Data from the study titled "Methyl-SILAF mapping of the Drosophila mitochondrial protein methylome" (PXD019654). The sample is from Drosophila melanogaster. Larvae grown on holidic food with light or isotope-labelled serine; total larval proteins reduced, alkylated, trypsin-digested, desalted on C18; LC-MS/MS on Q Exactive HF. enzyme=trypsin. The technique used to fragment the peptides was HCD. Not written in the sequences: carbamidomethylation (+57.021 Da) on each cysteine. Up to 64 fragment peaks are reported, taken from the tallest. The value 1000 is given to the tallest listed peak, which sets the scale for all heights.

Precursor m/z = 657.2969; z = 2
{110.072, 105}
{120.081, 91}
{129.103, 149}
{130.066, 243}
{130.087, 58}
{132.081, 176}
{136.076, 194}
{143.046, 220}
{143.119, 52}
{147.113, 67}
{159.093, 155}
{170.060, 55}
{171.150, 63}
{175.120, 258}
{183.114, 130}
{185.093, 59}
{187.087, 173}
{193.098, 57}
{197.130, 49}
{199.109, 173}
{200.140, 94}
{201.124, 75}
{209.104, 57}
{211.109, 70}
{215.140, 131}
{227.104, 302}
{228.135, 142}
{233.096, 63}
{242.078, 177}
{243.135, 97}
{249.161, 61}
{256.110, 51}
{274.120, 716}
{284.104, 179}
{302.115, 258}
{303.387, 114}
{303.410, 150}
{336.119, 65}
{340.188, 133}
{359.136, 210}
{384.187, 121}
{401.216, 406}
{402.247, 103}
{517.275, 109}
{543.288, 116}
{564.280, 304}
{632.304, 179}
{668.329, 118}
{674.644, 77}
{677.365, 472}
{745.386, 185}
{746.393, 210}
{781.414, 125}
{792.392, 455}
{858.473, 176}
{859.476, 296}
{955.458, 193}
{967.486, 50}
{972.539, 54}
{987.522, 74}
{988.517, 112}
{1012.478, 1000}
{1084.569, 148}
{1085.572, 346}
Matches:
  DWGYDLYPER 99%
Modifications: none
Formula: C61H80N14O19
Monoisotopic mass: 1312.5724 Da
Intensity explained: 49%
Cleavages seen: 7 of 9
Taxon: Drosophila melanogaster
Matched peaks: 175.12 y1 +R | 401.22 y3 +PE | 564.28 y4 +Y | 677.37 y5 +L | 792.39 y6 +D | 955.46 y7 +Y | 1012.48 y8 +G | 302.12 b2 +DW | 359.14 b3 +G | 384.19 y3-NH3 | 284.10 b2-H2O | 274.12 a2 | 199.11 internal PE-CO | 227.10 internal PE | 336.12 internal GYD | 136.08 imm Y | 159.09 imm W